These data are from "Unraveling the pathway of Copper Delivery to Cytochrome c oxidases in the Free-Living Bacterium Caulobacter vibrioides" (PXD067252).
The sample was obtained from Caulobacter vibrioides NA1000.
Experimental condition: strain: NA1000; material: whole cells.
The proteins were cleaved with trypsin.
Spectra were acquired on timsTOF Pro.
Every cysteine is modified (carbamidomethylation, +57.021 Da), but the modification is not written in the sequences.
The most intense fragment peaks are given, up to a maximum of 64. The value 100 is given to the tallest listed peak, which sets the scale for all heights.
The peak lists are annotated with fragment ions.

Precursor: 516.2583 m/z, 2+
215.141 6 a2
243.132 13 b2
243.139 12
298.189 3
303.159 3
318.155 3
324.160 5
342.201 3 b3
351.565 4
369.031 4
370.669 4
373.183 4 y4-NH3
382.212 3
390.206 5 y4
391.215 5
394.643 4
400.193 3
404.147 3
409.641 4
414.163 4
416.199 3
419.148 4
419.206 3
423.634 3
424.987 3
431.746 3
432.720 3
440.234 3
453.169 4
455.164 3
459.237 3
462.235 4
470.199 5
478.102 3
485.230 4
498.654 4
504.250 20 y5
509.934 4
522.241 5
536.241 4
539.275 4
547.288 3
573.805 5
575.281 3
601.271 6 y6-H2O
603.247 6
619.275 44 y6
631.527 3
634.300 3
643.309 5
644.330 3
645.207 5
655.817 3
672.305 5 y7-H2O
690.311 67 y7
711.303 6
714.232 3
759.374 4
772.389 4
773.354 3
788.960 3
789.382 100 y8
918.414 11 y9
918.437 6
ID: LEVADNSGAR (confidence 99%)
PTMs: none; Formula: C41H70N14O17; Calculated monoisotopic mass: 1030.5043 Da; Cleavages seen: 6 of 9; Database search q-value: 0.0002; Observed mass: 1030.502 Da; Stretches of unproven order: S7-R10